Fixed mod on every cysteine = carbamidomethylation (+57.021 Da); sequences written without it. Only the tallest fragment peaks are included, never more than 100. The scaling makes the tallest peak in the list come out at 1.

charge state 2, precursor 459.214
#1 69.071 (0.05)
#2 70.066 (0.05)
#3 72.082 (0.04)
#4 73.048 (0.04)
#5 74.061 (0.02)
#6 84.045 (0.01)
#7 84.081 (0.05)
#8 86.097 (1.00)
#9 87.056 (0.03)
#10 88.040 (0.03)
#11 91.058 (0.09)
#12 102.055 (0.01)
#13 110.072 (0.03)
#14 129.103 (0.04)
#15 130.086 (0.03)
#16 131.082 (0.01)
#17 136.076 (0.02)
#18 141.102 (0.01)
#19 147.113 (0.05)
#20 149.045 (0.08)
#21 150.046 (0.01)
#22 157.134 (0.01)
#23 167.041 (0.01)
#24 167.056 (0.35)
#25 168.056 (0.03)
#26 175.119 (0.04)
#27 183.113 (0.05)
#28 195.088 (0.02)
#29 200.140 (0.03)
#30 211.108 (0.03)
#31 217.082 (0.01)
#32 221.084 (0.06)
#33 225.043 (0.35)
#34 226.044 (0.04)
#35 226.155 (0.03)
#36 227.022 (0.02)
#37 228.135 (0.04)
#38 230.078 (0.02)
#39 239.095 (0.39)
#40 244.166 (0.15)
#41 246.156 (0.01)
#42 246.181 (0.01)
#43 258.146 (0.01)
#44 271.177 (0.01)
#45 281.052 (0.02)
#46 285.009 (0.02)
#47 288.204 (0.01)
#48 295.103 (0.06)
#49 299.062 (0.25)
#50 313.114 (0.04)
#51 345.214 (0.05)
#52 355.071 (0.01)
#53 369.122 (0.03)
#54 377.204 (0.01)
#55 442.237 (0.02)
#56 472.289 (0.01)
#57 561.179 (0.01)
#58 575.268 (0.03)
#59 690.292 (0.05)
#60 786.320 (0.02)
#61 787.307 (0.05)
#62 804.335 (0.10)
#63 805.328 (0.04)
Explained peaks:
147.113	y1
244.166	y2
345.214	y3
575.268	y5
690.292	y6
804.335	y7
228.135	b2
129.103	y1-H2O
130.086	y1-NH3
226.155	y2-H2O
786.320	y7-H2O
787.307	y7-NH3
211.108	b2-NH3
200.140	a2
70.066	immonium P
74.061	immonium T
84.081	immonium K-NH3
86.097	immonium L/I
87.056	immonium N
88.040	immonium D
Interpretation: INDDDTPK, 0.99
Modifications: none; Theoretical neutral mass: 916.4138 Da; Explained intensity: 44%; Bond coverage: 6 of 7; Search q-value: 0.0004

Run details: The peptides result from digestion with trypsin. Which fragmentation method? HCD.